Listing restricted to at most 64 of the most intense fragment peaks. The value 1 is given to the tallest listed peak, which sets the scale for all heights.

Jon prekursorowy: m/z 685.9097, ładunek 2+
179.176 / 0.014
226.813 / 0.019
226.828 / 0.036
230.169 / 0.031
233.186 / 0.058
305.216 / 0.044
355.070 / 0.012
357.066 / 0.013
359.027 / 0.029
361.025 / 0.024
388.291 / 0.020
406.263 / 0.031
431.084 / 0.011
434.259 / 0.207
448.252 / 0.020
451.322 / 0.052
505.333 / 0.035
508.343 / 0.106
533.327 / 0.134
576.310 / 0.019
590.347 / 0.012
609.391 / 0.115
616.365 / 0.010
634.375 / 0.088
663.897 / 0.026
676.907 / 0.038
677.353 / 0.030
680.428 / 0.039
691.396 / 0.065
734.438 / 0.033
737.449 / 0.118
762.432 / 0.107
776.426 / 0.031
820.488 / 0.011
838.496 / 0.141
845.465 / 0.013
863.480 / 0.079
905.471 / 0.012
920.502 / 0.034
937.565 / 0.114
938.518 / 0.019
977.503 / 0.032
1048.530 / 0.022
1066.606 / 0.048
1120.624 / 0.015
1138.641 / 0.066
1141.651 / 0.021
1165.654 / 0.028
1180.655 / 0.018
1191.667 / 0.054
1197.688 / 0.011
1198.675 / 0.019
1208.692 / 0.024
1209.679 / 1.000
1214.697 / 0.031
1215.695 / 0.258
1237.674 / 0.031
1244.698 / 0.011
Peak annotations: y1 +K[TMTpro] = 451.32 | y2 +G = 508.34 | y3 +T = 609.39 | y4 +A = 680.43 | y5 +G = 737.45 | y6 +T = 838.50 | y7 +V = 937.57 | b1 +[TMTpro]-E = 434.26 | b2 +V = 533.33 | b3 +T = 634.38 | b4 +G = 691.40 | b5 +A = 762.43 | b6 +T = 863.48 | b7 +G = 920.50 | y6-H2O = 820.49 | b3-H2O = 616.37 | b6-H2O = 845.47 | a1 = 406.26 | a2 = 505.33 | a5 = 734.44 | precursor-H2O^2+ = 676.91 | intact tag = 305.22
Proposed peptides:
#1 [TMTpro]-EVTGATGK[TMTpro], 0.99
Modified residues: a TMTpro tag on the N-terminus and a TMTpro tag on K8; Elemental formula: C47[13C]14H105N11[15N]4O19; Calculated monoisotopic mass: 1369.8062 Da; Precursor error: -1.0 ppm; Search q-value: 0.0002

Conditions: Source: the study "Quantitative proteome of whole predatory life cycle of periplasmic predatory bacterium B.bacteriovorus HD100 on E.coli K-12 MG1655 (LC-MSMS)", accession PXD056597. Sample source (organism): Bdellovibrio bacteriovorus HD100. Conditions of this sample: strain: HD100 and K-12 MG1655; material: cell pellet; genotype: wild type; medium: Ca/HEPES buffer. The proteins had been digested by trypsin. Instrument: Orbitrap Fusion Lumos.